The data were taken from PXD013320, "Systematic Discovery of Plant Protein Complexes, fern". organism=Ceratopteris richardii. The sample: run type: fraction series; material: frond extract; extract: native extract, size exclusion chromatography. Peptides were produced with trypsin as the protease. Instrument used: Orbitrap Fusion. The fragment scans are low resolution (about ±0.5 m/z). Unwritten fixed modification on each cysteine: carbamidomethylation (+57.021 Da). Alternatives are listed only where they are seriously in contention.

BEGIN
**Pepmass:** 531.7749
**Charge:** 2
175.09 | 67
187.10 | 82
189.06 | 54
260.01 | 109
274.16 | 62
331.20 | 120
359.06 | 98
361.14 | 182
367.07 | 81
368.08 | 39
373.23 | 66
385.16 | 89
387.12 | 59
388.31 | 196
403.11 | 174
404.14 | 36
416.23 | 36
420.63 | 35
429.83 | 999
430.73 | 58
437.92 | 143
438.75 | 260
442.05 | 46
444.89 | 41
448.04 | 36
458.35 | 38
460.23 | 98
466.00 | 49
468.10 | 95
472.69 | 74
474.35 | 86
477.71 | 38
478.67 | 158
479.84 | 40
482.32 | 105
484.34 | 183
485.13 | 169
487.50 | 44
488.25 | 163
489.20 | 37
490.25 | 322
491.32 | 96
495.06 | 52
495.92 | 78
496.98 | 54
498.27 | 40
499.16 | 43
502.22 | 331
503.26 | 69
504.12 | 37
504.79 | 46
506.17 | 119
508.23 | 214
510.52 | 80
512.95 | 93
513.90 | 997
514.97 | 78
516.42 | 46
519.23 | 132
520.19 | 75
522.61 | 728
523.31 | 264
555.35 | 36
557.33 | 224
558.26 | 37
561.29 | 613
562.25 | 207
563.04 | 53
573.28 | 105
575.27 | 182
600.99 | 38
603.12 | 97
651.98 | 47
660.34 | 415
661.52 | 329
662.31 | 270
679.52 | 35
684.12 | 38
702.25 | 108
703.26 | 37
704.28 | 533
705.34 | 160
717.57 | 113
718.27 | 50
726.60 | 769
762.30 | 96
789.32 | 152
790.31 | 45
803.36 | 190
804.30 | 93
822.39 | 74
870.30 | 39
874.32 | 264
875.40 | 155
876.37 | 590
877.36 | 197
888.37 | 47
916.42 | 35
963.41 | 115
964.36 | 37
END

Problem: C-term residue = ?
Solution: Residue: arginine (R).

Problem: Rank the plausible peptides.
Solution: VSSEVAESVR
Posterior probability: 99%
Alternative assignments: none

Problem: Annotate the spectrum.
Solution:
175.09  y1
187.10  b2
361.14  y3
385.16  b4-H2O
403.11  b4
404.14  b4 isotope
438.75  y8++
482.32  y9++
490.25  y4
491.32  y4 isotope
502.22  b5
503.26  b5 isotope
522.61  prec-H2O++
555.35  b6-H2O
561.29  y5
562.25  y5 isotope
573.28  b6
660.34  y6
702.25  b7
703.26  b7 isotope
789.32  b8 or y7
870.30  b9-H2O
876.37  y8
877.36  y8 isotope
888.37  b9
963.41  y9
964.36  y9 isotope

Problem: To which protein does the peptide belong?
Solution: Cytosolic triosephosphate isomerase (KP509_34G073300, A0A8T2QML5), residues 197 to 206.

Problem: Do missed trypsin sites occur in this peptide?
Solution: No missed cleavages.

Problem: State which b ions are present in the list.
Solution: b2, b4, b5, b6, b7 and b9.